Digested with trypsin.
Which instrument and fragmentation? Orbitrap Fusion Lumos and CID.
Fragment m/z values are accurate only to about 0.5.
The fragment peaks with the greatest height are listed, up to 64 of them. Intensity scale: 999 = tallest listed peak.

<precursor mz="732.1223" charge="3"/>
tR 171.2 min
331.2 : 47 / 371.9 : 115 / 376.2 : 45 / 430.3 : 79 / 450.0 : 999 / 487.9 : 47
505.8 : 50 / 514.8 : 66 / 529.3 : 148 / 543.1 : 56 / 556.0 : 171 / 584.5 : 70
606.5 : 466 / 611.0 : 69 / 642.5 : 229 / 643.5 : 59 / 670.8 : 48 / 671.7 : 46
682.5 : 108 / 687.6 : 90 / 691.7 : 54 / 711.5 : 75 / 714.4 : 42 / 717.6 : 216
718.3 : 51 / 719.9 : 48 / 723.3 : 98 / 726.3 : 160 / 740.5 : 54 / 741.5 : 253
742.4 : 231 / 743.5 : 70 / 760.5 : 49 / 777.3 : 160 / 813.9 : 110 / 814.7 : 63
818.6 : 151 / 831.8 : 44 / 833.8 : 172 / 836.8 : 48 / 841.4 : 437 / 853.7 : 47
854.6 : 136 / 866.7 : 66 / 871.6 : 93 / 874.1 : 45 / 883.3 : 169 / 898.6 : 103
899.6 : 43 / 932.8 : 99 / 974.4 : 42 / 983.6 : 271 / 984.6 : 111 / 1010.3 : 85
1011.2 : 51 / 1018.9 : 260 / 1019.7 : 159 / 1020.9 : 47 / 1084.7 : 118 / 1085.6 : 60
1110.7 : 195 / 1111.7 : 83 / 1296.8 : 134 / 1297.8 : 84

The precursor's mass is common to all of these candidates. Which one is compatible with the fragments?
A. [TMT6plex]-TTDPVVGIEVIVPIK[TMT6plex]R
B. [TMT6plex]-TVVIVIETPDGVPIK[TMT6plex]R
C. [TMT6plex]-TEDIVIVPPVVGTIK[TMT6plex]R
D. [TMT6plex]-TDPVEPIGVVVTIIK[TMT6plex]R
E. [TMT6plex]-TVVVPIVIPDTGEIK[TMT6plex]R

B, namely [TMT6plex]-TVVIVIETPDGVPIK[TMT6plex]R.

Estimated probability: 0.99
Peak labels: 331.2 b1+, 371.9 y4++, 430.3 b2+, 450.0 y6++, 529.3 b3+, 543.1 b8++, 556.0 y8++ or y13+++, 606.5 y9++, 642.5 b4+, 643.5 b4+ iso1, 670.8 y10++, 726.3 prec-H2O+++, 741.5 b5+, 777.3 y12++, 833.8 y13++, 841.4 y5+, 854.6 b6+, 874.1 y14-H2O++, 883.3 y14++, 898.6 y6+, 899.6 y6+ iso1, 932.8 y15++, 983.6 b7+, 984.6 b7+ iso1, 1084.7 b8+, 1085.6 b8+ iso1, 1110.7 y8+, 1111.7 y8+ iso1, 1296.8 b10+, 1297.8 b10+ iso1